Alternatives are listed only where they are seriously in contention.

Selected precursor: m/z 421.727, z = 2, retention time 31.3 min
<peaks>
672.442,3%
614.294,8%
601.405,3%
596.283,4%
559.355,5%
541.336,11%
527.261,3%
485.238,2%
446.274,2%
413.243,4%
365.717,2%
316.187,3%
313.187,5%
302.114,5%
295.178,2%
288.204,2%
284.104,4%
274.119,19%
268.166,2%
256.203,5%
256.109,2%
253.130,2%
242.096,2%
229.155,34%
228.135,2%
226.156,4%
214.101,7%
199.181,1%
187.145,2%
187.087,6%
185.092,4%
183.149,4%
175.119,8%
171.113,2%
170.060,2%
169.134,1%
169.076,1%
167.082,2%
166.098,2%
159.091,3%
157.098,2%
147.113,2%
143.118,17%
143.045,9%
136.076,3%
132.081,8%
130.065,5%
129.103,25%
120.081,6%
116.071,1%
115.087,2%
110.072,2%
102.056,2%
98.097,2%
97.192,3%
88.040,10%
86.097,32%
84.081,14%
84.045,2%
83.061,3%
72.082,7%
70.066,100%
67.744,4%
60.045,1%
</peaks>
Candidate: DWKPSPL, high, 90%
Modified residues: none
Elemental formula: C40H59N9O11
Calculated monoisotopic mass: 841.4334 Da
Explained intensity: 61%
Bond coverage: 4 of 6
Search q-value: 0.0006
From protein: Vitellogenin B (A0A4Y5R7W2)
Residues: 1090-1096
Cleavage: one end was not made by the enzyme
Residues whose order the peaks leave open: D1-W2, P6-L7
Marked peaks:
<peaks>
672.442,3% "?"
614.294,8% "b5"
601.405,3% "?"
596.283,4% "b5-H2O"
559.355,5% "?"
541.336,11% "y5"
527.261,3% "b4"
485.238,2% "?"
446.274,2% "?"
413.243,4% "y4"
365.717,2% "?"
316.187,3% "y3"
313.187,5% "KPS internal"
302.114,5% "b2"
295.178,2% "KPS-H2O internal"
288.204,2% "?"
284.104,4% "b2-H2O"
274.119,19% "a2"
268.166,2% "?"
256.203,5% "?"
256.109,2% "?"
253.130,2% "?"
242.096,2% "?"
229.155,34% "y2"
228.135,2% "?"
226.156,4% "KP internal"
214.101,7% "?"
199.181,1% "?"
187.145,2% "?"
187.087,6% "?"
185.092,4% "PS internal"
183.149,4% "?"
175.119,8% "?"
171.113,2% "?"
170.060,2% "?"
169.134,1% "?"
169.076,1% "?"
167.082,2% "PS-H2O internal"
166.098,2% "?"
159.091,3% "imm W"
157.098,2% "PS-CO internal"
147.113,2% "?"
143.118,17% "?"
143.045,9% "?"
136.076,3% "?"
132.081,8% "?"
130.065,5% "?"
129.103,25% "?"
120.081,6% "?"
116.071,1% "?"
115.087,2% "?"
110.072,2% "?"
102.056,2% "?"
98.097,2% "?"
97.192,3% "?"
88.040,10% "a1"
86.097,32% "imm L/I"
84.081,14% "imm K-NH3"
84.045,2% "?"
83.061,3% "?"
72.082,7% "?"
70.066,100% "imm P"
67.744,4% "?"
60.045,1% "imm S"
</peaks>

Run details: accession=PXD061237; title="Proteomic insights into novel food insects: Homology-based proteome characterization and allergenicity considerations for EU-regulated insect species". Sample details: material: dried whole insect powder. Peptides were produced with trypsin as the protease. Source instrument: Q Exactive HF.